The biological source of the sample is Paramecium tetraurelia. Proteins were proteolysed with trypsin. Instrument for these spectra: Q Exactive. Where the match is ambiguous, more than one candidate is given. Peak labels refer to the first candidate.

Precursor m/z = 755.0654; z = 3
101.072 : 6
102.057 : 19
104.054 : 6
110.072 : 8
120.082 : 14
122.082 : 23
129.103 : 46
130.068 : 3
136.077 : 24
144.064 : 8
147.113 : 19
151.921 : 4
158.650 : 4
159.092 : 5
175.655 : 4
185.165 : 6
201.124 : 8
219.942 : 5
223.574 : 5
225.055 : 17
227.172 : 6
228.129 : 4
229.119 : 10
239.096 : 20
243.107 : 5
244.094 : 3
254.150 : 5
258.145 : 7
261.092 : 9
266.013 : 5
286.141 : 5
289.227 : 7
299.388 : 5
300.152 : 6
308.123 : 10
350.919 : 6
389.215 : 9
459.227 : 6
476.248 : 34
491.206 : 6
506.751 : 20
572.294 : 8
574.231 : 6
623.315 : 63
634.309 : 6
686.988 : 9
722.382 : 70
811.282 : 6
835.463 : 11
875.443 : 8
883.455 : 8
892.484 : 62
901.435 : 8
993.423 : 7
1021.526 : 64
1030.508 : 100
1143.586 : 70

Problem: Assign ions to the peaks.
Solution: 120.082: Imm-F, 129.103: y1-H2O, 147.113: y1, 201.124: internal ID-CO, 229.119: internal ID, 243.107: internal NQ, 258.145: y2-NH3, 286.141: internal VEG, 300.152: internal EGI, 389.215: y3, 459.227: y4-NH3, 476.248: y4, 506.751: b10-H2O²⁺, 572.294: b11²⁺, 623.315: y5, 722.382: y6, 835.463: y7, 883.455: b9-H2O, 892.484: y8, 1021.526: y9, 1030.508: b10, 1143.586: b11

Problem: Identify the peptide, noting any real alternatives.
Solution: KLGGTIDDTELVEGIVFSNQK
Conf.: 0.99
Alternative assignments: none in contention